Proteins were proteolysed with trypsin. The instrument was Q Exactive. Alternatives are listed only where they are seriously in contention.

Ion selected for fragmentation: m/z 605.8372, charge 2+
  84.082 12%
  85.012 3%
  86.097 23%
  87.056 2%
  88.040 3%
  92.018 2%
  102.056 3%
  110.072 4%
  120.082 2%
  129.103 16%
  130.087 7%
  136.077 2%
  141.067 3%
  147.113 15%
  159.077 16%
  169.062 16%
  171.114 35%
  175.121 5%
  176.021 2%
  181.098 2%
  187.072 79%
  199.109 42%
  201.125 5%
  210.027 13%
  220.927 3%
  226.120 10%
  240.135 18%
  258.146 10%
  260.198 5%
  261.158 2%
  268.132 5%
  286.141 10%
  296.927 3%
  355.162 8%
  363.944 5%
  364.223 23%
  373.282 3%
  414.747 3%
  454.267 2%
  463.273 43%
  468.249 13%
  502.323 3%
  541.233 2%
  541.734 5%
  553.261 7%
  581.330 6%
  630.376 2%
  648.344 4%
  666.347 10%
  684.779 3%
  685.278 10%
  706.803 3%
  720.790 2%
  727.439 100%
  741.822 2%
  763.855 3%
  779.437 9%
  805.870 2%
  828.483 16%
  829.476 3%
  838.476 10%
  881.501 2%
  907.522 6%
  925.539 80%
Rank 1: EGVPTPQEILK (confidence 99%)
Modified residues: none; Chemical formula: C54H91N13O18; Theoretical neutral mass: 1209.6605 Da; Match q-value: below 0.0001; Neutral mass: 1209.660 Da; Residues whose order the peaks leave open: E1-G2, P6-Q7
Fragment annotation:
84.082 → imm. K-NH3
86.097 → imm. L/I
102.056 → a1
129.103 → y1-H2O
130.087 → y1-NH3
147.113 → y1
159.077 → a2
169.062 → b2-H2O
171.114 → internal PT-CO
181.098 → internal PT-H2O
187.072 → b2
199.109 → internal PT
226.120 → internal PQ
258.146 → a3
260.198 → y2
268.132 → b3-H2O
286.141 → b3
355.162 → internal PQE
364.223 → y6²⁺
373.282 → y3
414.747 → y7²⁺
454.267 → y8-H2O²⁺
463.273 → y8²⁺
468.249 → internal PQEI
502.323 → y4
553.261 → internal PTPQE
581.330 → internal PQEIL
666.347 → internal PTPQEI
727.439 → y6
828.483 → y7
907.522 → y8-H2O
925.539 → y8